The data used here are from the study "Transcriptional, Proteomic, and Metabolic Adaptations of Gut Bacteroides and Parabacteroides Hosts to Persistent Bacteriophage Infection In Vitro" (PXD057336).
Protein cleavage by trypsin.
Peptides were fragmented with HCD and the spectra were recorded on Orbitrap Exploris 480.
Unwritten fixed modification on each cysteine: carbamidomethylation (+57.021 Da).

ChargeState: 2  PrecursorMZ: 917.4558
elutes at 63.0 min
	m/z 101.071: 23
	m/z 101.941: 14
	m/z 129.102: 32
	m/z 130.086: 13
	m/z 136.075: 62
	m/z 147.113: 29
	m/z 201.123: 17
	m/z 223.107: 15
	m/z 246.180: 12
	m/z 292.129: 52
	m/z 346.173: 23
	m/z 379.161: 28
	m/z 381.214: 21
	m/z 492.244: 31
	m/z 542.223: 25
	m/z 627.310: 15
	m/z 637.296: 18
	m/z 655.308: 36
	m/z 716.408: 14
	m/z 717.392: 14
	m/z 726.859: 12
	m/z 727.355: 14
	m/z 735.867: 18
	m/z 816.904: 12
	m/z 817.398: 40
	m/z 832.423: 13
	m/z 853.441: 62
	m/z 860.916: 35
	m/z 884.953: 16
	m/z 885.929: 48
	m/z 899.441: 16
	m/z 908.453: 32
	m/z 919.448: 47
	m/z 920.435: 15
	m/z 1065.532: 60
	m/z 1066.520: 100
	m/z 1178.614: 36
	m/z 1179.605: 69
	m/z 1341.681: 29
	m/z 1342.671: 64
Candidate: ISYQYIFSDKN(deam)NNVK - 0.45; ISYQYIFSDKNNN(deam)VK - 0.30; ISYQYIFSDKNN(deam)NVK - 0.20
Neutral mass: 1832.897 Da
Annotated peaks, taking the likeliest candidate: y1 (147.11), y2 (246.18), y6 (717.39), y7 (832.42), y8 (919.45), y9 (1066.52), y10 (1179.61), y11 (1342.67), y12(2+) (735.87), y13(2+) (817.40), y14(2+) (860.92), b2 (201.12), b4 (492.24), b5 (655.31), y1-18 (129.10), y1-17 (130.09), y12-18(2+) (726.86), y12-17(2+) (727.36), b3-18 (346.17), b5-18 (637.30), precursor-18(2+) (908.45), internal YQ (292.13), internal SYQ (379.16), internal SYQY (542.22), imm. Q (101.07), imm. Y (136.08)